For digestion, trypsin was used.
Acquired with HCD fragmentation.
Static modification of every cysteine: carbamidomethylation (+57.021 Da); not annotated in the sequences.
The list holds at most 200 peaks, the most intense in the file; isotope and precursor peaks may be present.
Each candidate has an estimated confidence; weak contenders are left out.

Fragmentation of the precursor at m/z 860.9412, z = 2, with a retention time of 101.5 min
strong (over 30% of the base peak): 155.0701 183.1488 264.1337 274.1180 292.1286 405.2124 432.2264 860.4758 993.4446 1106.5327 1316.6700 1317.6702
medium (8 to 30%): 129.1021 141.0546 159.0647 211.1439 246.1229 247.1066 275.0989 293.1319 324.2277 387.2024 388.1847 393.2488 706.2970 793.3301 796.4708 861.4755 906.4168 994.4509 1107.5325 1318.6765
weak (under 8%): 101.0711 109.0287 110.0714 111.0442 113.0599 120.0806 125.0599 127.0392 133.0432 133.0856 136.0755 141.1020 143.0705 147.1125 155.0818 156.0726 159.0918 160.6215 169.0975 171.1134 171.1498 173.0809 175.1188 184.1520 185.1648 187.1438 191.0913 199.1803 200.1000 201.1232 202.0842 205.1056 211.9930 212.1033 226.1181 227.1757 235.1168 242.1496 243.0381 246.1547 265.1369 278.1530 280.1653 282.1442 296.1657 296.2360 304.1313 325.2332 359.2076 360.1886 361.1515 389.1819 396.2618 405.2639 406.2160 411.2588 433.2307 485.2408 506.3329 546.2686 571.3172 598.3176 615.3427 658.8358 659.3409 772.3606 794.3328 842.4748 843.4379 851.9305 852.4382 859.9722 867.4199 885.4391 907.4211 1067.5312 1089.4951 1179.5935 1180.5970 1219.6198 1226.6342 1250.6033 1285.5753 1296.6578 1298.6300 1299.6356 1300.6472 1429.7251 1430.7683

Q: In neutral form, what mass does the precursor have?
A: First m/z − 1.00728, then × 2: 1719.868 Da.

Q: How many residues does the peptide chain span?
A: The peptide has 15 residues.

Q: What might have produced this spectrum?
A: {"QYIPILSISCNPGMK": 0.99}

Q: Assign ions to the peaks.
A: y1 (147.11) | y2 (278.15) | y4 (432.23) | y5 (546.27) | y6 (706.30) | y7 (793.33) | y8 (906.42) | y9 (993.44) | y10 (1106.53) | y11 (1219.62) | y12 (1316.67) | y12²⁺ (658.84) | b2 (292.13) | b3 (405.21) | b5 (615.34) | y1-H2O (129.10) | y10-NH3 (1089.50) | b2-H2O (274.12) | b2-NH3 (275.10) | b3-H2O (387.20) | b3-NH3 (388.18) | b4-NH3 (485.24) | b5-NH3 (598.32) | a1 (101.07) | a2 (264.13) | p-H2O²⁺ (851.93) | internal PG (155.08) | internal IP-CO (183.15) | internal IL-CO (199.18) | internal LS (201.12) | internal IP (211.14) | internal NP (212.10) | internal IL (227.18) | internal IPI (324.23) | internal ISC (361.15) | internal PILS (411.26) | C(cam) immonium (133.04) | Y immonium (136.08) | internal IP-CO iso1 (184.15) | a2 iso1 (265.14) | b2 iso1 (293.13) | internal IPI iso1 (325.23) | b3 iso1 (406.22) | y4 iso1 (433.23) | y12²⁺ iso1 (659.34) | y7 iso1 (794.33) | p-H2O²⁺ iso1 (852.44) | y8 iso1 (907.42) | y9 iso1 (994.45) | y10 iso1 (1107.53) | y12 iso1 (1317.67) | y12 iso2 (1318.68)